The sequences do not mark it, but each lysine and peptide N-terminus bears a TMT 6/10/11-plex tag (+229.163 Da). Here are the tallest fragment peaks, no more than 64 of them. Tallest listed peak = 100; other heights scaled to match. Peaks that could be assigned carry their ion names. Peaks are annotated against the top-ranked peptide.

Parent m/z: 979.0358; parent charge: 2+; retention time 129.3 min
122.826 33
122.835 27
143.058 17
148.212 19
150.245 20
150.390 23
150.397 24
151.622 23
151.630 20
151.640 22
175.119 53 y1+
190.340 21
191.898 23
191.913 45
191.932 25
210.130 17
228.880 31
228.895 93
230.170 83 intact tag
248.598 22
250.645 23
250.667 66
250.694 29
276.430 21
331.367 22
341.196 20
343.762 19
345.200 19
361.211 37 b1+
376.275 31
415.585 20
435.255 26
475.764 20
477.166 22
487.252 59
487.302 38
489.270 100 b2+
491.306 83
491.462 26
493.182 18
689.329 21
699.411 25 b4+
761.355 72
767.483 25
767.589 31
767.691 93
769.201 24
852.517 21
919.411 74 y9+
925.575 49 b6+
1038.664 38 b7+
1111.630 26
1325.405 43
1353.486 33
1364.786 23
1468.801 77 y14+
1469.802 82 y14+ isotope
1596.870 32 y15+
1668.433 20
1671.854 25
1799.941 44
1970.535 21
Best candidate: MQPIILIPGSSATEDR (0.90)
Formula: C82[13C]4H146N21[15N]O27S; Theoretical neutral mass: 1956.0553 Da; Explained intensity: 29%; Backbone bonds with an ion: 6 of 15; Protein: Acyltransferase (BWR10_01530, A0A0D6U7E1); Protein's organism: Lacticaseibacillus rhamnosus; Measured neutral mass: 1956.057 Da; Residues the ladder does not order: P3-I4, P8-D15

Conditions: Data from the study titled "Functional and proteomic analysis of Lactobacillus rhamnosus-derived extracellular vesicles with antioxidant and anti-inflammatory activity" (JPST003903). Origin (species): Lacticaseibacillus rhamnosus. Sample conditions: strain: BS-Pro-8 (KCTC 15876BP); material: bacterial vesicles (extracellular vesicles and cell-derived vesicles, pooled); method: TMT 6-plex, nano-LC C18, Orbitrap Exploris 480; tmt channels: extracellular vesicles and cell-derived vesicles. Enzyme used for proteolysis: trypsin. The peptide ions were fragmented by HCD.